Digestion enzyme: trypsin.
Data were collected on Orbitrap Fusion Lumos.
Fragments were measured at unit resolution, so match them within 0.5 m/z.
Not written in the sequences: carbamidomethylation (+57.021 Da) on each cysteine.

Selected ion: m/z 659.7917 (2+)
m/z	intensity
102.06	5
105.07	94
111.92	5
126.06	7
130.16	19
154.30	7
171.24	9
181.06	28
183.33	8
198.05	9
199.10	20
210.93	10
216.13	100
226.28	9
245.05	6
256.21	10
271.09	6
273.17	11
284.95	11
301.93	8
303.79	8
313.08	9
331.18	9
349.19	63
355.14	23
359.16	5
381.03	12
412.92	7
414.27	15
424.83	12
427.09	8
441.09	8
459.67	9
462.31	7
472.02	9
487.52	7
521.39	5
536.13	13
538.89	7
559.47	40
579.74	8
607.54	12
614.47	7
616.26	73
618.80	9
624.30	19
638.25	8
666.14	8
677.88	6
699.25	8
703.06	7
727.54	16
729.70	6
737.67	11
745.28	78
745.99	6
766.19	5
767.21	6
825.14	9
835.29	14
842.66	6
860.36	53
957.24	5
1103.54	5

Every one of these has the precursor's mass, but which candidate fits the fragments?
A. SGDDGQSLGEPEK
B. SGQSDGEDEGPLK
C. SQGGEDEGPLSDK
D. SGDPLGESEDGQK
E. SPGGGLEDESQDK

Choice C (SQGGEDEGPLSDK). How many b and y ions does each candidate match? 2 for A, 3 for B, 11 for C, 2 for D and 3 for E.

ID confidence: confident, 99%
Interpreted peaks:
- 130.16: y1-NH3
- 198.05: b2-H2O
- 199.10: b2-NH3
- 216.13: b2
- 256.21: b3-NH3
- 273.17: b3
- 313.08: b4-NH3
- 331.18: y3-H2O
- 349.19: y3
- 441.09: b5-H2O
- 462.31: y4
- 559.47: y5
- 616.26: y6
- 745.28: y7
- 860.36: y8
- 1103.54: y11